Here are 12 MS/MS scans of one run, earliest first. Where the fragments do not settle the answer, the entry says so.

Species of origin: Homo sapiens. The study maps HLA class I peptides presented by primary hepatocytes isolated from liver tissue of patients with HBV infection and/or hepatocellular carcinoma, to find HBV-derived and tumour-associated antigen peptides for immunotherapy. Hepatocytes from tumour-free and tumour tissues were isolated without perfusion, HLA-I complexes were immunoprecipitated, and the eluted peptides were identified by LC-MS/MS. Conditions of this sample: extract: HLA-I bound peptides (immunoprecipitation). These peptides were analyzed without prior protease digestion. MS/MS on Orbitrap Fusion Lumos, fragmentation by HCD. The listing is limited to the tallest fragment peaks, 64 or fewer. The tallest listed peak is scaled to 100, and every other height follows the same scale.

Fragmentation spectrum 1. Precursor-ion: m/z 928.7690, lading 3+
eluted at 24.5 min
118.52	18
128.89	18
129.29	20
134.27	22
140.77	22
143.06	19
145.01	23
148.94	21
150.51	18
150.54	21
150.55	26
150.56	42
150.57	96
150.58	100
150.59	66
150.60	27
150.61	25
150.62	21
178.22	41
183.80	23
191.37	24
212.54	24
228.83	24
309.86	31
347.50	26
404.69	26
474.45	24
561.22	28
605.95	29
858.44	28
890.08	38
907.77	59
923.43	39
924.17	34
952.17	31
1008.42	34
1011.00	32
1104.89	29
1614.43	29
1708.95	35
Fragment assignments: none made
Proposed peptide: no confident match

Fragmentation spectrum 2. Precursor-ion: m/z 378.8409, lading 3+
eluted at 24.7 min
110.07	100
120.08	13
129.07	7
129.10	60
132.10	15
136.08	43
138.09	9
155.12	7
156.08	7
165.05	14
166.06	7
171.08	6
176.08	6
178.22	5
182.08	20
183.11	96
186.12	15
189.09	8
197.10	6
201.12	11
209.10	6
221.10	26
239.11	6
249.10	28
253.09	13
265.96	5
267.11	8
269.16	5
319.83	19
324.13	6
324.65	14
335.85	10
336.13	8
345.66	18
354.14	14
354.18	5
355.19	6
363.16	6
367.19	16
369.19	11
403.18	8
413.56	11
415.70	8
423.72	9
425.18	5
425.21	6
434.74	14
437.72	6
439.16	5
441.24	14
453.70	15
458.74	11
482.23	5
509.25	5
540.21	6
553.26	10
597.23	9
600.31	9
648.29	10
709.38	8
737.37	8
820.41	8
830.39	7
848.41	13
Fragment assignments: 182.08 y1 | 482.23 y4 | 553.26 y5 | 345.66 y6^2+ | 403.18 y7^2+ | 453.70 y8^2+ | 201.12 a2 | 324.13 int. DHA | 336.13 int. TDH-18 | 354.14 int. TDH | 425.18 int. TDHA | 439.16 int. DHAD | 110.07 imm H | 136.08 imm Y
Proposed peptide: EVTDHADGKY
Probability correct: 0.99
Also possible: nothing close
Monoisotopic mass: 1133.4989 Da
Matched intensity: 30%
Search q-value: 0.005

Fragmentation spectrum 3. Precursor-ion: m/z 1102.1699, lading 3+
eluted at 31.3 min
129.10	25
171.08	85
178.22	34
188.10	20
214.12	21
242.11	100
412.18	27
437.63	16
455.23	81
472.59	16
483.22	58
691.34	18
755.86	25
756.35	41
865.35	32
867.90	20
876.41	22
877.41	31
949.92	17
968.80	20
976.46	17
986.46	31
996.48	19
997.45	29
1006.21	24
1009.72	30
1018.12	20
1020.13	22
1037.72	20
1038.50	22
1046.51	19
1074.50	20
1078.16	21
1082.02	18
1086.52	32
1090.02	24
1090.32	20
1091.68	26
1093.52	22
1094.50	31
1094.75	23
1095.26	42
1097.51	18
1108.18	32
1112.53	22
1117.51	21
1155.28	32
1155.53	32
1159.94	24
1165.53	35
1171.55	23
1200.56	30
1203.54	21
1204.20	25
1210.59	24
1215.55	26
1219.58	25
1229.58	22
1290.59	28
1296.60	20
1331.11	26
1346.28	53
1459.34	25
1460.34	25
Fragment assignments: none made
Proposed peptide: none found

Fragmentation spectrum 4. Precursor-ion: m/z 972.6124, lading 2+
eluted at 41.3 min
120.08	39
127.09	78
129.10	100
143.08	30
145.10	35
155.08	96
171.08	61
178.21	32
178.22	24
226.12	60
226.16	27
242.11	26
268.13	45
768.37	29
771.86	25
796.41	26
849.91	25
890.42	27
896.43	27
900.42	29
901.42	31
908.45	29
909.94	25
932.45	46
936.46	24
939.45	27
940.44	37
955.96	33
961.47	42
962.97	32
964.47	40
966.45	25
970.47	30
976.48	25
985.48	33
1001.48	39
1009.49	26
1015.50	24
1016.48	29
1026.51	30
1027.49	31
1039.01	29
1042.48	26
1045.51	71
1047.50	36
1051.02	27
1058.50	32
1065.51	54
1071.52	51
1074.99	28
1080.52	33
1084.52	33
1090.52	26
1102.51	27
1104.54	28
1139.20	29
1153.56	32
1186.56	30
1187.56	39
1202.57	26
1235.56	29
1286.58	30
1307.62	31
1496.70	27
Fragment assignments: none made
Proposed peptide: no reliable match

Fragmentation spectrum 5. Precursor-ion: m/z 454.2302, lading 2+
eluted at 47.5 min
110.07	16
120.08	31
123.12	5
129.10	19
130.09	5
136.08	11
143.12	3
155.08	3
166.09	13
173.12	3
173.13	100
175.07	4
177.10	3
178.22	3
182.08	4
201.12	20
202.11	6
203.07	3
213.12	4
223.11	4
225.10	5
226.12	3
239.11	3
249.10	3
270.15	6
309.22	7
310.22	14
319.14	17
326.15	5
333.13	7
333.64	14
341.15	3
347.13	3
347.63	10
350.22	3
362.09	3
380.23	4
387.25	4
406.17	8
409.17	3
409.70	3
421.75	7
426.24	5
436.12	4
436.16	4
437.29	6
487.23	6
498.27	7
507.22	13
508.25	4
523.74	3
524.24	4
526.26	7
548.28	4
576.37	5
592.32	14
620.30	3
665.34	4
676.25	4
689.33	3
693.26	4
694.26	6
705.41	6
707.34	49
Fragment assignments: 182.08 y1 | 319.14 y2 | 406.17 y3 | 507.22 y4 | 620.30 y5 | 707.34 y6 | 201.12 b2 | 689.33 y6-18 | 270.15 b3-18 | 173.13 a2 | 225.10 int. SH | 326.15 int. TSH | 110.07 imm H | 136.08 imm Y
Proposed peptide: SISITSHY
Probability correct: 0.98
Also possible: nothing close
Monoisotopic mass: 906.4447 Da
Matched intensity: 46%
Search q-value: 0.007

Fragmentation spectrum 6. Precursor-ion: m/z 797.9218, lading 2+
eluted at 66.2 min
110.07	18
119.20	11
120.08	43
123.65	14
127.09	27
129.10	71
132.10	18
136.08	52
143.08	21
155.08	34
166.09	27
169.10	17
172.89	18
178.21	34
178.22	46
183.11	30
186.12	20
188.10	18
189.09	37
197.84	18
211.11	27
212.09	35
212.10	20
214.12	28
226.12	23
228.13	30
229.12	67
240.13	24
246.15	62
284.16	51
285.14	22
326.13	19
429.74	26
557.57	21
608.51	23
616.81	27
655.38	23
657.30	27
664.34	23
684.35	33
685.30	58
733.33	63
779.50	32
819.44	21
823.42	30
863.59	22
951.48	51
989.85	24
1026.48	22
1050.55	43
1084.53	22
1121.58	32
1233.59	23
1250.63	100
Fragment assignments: 132.10 y1 | 246.15 y2 | 189.09 b2 | 823.42 b7 | 951.48 b8 | 1050.55 b9 | 1121.58 b10 | 1250.63 b11 | 228.13 y2-18 | 229.12 y2-17 | 284.16 b3-18 | 1233.59 b11-17 | 616.81 b11-18^2+ | 136.08 imm Y
Proposed peptide: TSLETYKQVAEVNL
Probability correct: 0.99
Also possible: nothing close
Monoisotopic mass: 1593.8250 Da
Matched intensity: 36%
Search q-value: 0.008

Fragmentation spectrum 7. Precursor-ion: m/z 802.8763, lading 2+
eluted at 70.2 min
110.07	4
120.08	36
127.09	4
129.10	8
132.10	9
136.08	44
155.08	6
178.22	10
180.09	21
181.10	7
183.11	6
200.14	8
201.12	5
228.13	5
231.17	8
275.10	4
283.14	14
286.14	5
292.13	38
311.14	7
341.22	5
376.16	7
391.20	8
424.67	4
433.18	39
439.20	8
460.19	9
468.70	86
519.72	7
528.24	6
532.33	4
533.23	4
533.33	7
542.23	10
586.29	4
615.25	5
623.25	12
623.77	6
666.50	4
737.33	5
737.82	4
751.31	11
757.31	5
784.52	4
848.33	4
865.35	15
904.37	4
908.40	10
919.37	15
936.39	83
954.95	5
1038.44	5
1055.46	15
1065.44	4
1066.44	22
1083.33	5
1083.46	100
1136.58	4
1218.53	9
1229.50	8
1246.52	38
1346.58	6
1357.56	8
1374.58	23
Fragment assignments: none made
Proposed peptide: none found

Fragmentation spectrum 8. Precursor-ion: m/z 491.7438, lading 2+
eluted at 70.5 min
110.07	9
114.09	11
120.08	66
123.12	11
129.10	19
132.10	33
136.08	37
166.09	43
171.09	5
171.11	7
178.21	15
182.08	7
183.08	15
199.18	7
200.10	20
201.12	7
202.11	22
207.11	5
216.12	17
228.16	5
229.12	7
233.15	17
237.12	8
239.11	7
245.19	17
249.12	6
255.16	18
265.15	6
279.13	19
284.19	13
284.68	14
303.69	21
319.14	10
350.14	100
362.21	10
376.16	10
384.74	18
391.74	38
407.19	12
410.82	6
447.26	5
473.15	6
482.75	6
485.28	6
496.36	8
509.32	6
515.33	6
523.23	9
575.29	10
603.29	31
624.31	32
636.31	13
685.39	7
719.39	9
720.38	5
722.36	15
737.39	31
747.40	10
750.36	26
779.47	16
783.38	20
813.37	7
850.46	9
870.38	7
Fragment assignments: 182.08 y1 | 319.14 y2 | 376.16 y3 | 523.23 y4 | 636.31 y5 | 783.38 y6 | 200.10 b2 | 183.08 b2-17 | 110.07 imm H | 120.08 imm F | 136.08 imm Y
Proposed peptide: AQFLFGHY
Probability correct: 0.98
Also possible: nothing close
Monoisotopic mass: 981.4709 Da
Matched intensity: 21%
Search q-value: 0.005

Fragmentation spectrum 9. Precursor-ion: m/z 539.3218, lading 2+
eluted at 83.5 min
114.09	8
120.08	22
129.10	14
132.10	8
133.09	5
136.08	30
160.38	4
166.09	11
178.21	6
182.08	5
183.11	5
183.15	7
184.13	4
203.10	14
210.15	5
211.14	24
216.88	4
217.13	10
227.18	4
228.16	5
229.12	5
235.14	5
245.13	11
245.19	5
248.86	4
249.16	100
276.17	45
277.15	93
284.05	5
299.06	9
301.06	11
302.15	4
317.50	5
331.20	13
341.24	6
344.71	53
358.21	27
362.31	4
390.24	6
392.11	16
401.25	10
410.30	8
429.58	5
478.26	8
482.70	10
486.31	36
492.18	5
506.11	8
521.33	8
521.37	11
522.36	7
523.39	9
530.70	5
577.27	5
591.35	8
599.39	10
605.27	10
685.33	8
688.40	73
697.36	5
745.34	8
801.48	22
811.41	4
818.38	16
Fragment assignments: 203.10 y2 | 331.20 y3 | 478.26 y4 | 591.35 y5 | 688.40 y6 | 344.71 y6^2+ | 801.48 y7 | 401.25 y7^2+ | 277.15 b2 | 390.24 b3 | 249.16 a2 | 183.15 int. LP-28 | 211.14 int. LP | 276.17 int. FK | 358.21 int. PLF | 486.31 int. PLFK | 120.08 imm F | 136.08 imm Y
Proposed peptide: LYLPLFKPS
Probability correct: 0.98
Also possible: nothing close
Monoisotopic mass: 1076.6270 Da
Matched intensity: 64%
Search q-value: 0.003

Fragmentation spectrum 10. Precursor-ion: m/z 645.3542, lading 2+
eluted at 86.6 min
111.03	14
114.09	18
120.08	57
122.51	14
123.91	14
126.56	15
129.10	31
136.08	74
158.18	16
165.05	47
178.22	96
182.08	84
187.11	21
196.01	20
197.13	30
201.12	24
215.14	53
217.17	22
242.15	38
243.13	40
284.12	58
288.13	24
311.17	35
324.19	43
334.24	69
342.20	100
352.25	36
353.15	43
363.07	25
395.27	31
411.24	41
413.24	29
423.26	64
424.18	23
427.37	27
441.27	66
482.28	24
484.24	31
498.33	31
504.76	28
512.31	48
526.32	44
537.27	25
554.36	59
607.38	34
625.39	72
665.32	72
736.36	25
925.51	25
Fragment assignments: 182.08 y1 | 665.32 y6 | 736.36 y7 | 243.13 b2 | 342.20 b3 | 441.27 b4 | 554.36 b5 | 625.39 b6 | 324.19 b3-18 | 423.26 b4-18 | 607.38 b6-18 | 215.14 a2 | 201.12 int. SL | 284.12 int. APD | 484.24 int. PDASL | 136.08 imm Y
Proposed peptide: EIVVLAPDASLY
Probability correct: 0.98
Also possible: nothing close
Monoisotopic mass: 1288.6915 Da
Matched intensity: 46%
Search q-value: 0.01

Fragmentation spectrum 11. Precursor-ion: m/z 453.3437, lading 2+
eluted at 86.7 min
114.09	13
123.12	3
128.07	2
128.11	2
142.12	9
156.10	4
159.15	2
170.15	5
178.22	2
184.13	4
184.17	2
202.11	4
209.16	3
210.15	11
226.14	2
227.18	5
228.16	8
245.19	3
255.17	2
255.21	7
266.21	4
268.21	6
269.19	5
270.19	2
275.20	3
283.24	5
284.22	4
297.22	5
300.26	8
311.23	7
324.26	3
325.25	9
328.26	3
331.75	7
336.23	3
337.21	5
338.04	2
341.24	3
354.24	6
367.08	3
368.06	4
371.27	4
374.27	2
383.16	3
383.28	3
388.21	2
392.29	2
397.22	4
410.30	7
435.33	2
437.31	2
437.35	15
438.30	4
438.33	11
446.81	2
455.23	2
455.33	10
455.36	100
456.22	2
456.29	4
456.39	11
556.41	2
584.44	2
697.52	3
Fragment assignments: none made
Proposed peptide: no confident match

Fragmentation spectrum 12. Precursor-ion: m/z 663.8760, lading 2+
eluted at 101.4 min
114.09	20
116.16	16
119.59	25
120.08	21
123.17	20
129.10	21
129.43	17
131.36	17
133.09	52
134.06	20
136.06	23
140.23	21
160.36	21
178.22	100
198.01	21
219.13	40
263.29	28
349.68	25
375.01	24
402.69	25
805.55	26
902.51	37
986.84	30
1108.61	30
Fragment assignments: none made
Proposed peptide: unassigned